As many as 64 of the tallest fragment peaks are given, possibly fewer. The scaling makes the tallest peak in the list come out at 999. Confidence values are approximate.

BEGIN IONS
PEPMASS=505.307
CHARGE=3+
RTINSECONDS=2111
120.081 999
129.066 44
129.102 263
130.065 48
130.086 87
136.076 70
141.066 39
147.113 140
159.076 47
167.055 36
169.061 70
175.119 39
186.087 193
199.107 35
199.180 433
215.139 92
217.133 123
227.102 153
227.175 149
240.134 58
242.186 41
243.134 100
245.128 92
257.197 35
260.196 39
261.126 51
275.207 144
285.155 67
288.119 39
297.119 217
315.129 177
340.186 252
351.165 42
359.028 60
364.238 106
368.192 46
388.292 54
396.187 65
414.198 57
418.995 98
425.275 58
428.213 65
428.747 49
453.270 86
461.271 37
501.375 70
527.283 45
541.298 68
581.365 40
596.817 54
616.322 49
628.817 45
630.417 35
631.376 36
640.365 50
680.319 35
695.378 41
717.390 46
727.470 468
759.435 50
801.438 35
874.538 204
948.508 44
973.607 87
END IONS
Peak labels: 120.081 -> imm(F) | 129.102 -> y1-H2O | 130.086 -> y1-NH3 | 147.113 -> y1 | 186.087 -> int(GQ) | 199.107 -> int(PE-CO) | 199.180 -> a2 | 215.139 -> int(LE-CO) | 217.133 -> int(FP-CO) | 227.102 -> int(PE) | 227.175 -> b2 | 242.186 -> int(IK) | 243.134 -> int(LE) | 245.128 -> int(FP) | 257.197 -> y2-H2O | 275.207 -> y2 | 285.155 -> int(GQV) | 297.119 -> int(EGQ-H2O) | 315.129 -> int(EGQ) | 340.186 -> int(PEL) | 364.238 -> y6++ | 388.292 -> y3 | 414.198 -> int(EGQV) | 428.213 -> int(LEGQ) | 453.270 -> int(PELI) | 501.375 -> y4 | 541.298 -> b5 | 581.365 -> int(PELIK) | 630.417 -> y5 | 640.365 -> b6 | 727.470 -> y6 | 874.538 -> y7 | 973.607 -> y8
Assignment: ILEGQVFPELIKK [almost certain]
Elemental formula: C72H120N16O19
Calculated monoisotopic mass: 1512.8916 Da
Intensity explained: 77%
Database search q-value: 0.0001
Organism: Roseburia intestinalis
Residues the ladder does not order: E3-Q5

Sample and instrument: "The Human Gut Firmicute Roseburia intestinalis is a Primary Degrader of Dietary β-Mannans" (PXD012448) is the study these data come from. The sample originates from Roseburia intestinalis L1-82. The sample: strain: L1-82; genome: PRJNA30005; medium: YCFA with 0.5% glucose; time: mid-exponential phase. Cleavage enzyme: trypsin. Fragmentation: HCD; instrument: Q Exactive.